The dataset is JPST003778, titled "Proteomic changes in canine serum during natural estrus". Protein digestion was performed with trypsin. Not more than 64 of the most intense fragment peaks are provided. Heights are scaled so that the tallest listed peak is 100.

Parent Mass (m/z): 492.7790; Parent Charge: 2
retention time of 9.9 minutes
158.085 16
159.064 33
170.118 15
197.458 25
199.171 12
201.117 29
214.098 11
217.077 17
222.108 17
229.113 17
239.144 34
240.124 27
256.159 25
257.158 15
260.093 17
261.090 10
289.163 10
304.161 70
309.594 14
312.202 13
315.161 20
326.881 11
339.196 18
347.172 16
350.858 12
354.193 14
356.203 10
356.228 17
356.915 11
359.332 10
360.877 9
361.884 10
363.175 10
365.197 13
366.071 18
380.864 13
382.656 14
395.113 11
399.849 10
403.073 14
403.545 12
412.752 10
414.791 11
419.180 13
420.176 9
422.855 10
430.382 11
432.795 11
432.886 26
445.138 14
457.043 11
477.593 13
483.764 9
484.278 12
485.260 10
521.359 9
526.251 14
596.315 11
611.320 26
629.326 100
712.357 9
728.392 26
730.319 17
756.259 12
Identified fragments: 257.158 [b2]; 304.161 [y2]; 315.161 [y5 2+]; 356.228 [b3]; 611.320 [y5-H2O]; 629.326 [y5]; 728.392 [y6]
Matches:
  QKVPIDER, 0.70